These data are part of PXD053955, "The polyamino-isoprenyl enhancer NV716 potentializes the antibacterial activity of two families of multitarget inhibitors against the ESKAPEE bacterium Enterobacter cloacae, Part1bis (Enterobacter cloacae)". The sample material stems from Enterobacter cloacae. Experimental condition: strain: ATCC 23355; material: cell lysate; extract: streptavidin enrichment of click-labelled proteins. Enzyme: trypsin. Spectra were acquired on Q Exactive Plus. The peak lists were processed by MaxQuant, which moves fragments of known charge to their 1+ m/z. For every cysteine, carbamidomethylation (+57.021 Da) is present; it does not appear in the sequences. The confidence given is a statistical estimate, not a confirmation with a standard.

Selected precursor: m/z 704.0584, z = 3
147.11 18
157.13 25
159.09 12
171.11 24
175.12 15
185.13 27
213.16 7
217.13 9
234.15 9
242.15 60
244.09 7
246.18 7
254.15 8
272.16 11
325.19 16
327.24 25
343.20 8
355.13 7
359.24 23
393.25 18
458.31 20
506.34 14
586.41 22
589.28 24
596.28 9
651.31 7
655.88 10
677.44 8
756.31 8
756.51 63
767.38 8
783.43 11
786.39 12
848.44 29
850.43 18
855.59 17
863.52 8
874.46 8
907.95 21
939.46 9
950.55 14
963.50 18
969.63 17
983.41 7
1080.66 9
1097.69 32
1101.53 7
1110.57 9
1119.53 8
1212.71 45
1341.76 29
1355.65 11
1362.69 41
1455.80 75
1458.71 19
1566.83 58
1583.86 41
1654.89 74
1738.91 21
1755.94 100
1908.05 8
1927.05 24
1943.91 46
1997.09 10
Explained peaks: 175.12 = y1 | 359.24 = y3 | 458.31 = y4 | 586.41 = y5 | 756.51 = y7 | 855.59 = y8 | 969.63 = y9 | 1097.69 = y10 | 1212.71 = y11 | 1341.76 = y12 | 1455.80 = y13 | 1583.86 = y14 | 1654.89 = y15 | 1755.94 = y16 | 1997.09 = y19 | 185.13 = b2 | 242.15 = b3 | 1080.66 = y10-NH3 | 1566.83 = y14-NH3 | 783.43 = y14-H2O^2 | 1738.91 = y16-NH3 | 1908.05 = y18-H2O | 157.13 = a2 | 171.11 = GL internal | 244.09 = NE internal | 254.15 = GLT-H2O internal | 272.16 = GLT internal | 343.20 = AGLT internal
Match: LAGLTAQNEDQNVGIKVALR
Confidence in the match: almost certain
Modified residues: none | Monoisotopic mass: 2109.1542 Da | Precursor error: -0.4 ppm | Matched intensity: 62% | Bond coverage: 17 of 19 | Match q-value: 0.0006